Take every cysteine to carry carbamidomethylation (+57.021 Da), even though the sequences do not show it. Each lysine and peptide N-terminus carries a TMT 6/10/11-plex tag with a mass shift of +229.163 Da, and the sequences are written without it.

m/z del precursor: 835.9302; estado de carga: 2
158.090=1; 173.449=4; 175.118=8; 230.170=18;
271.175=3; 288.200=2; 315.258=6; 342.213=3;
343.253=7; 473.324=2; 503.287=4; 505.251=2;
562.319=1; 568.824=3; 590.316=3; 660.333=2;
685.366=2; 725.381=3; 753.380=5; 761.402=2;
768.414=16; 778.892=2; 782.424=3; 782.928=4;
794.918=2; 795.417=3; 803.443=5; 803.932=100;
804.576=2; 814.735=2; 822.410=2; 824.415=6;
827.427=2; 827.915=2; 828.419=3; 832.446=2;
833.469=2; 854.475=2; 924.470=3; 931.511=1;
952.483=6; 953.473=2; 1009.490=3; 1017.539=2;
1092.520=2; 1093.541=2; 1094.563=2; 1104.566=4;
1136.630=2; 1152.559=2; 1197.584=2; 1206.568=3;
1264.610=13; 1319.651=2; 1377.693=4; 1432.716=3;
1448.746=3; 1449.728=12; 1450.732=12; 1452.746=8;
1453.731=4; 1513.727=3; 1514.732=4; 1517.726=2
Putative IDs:
1) ICSYAQGM[Oxidation]NLLR [50%]
2) ICSYAQGM[Oxidation]NLIR [50%]
These differ only by I and L, which have the same mass.
Observed mass: 1669.846 Da
Identified fragments, assuming the first: y1-17 = 158.09; y1 = 175.12; intact tag = 230.17; y2-17 = 271.18; y2 = 288.20; a1 = 315.26; b1 = 343.25; b2 = 503.29; a3 = 562.32; b3 = 590.32; a4 = 725.38; b4 = 753.38; p-64(2+) = 803.93; b5 = 824.42; p-17(2+) = 827.43; b6 = 952.48; b7 = 1009.49; y9-64 = 1017.54; b9-64 = 1206.57; y11-64 = 1264.61; b10-64 = 1319.65

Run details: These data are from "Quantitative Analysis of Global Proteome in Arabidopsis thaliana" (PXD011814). The sample was obtained from Arabidopsis thaliana. Sample conditions: material: seedling. Digested with trypsin. Note that the data were acquired on Q Exactive with HCD fragmentation.